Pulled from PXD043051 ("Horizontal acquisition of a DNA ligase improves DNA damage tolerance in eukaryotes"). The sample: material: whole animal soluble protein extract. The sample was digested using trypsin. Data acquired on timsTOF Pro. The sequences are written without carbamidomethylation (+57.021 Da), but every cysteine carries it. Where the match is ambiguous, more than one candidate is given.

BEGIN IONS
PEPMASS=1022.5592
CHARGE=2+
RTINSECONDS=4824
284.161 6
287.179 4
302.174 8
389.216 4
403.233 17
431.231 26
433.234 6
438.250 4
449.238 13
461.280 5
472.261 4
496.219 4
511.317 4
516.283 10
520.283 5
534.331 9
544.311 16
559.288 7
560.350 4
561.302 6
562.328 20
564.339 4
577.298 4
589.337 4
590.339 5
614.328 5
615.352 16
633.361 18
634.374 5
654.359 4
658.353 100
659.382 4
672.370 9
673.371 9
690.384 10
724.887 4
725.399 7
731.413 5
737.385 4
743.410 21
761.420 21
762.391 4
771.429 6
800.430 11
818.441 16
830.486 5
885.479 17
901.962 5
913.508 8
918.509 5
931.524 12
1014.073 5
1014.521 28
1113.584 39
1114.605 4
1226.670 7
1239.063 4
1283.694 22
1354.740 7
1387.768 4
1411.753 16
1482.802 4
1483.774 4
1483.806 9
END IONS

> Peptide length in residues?
20 residues long.

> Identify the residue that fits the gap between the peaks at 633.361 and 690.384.
The spacing of 57.023 matches glycine (G), whose residue mass is 57.021.

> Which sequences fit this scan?
TVTFIAGAGIVENIPSGIER
Probability correct: 99%

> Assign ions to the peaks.
561.302 y5, 658.353 y6, 771.429 y7, 885.479 y8, 1014.521 y9, 1113.584 y10, 1226.670 y11, 1283.694 y12, 1354.740 y13, 1411.753 y14, 1482.802 y15, 302.174 b3, 449.238 b4, 562.328 b5, 633.361 b6, 690.384 b7, 761.420 b8, 818.441 b9, 931.524 b10, 1483.806 b15, 284.161 b3-H2O, 431.231 b4-H2O, 544.311 b5-H2O, 615.352 b6-H2O, 672.370 b7-H2O, 743.410 b8-H2O, 800.430 b9-H2O, 913.508 b10-H2O, 534.331 a5, 389.216 int FIAG

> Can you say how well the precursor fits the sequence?
The expected m/z is 1022.5573, making the error +1.9 ppm.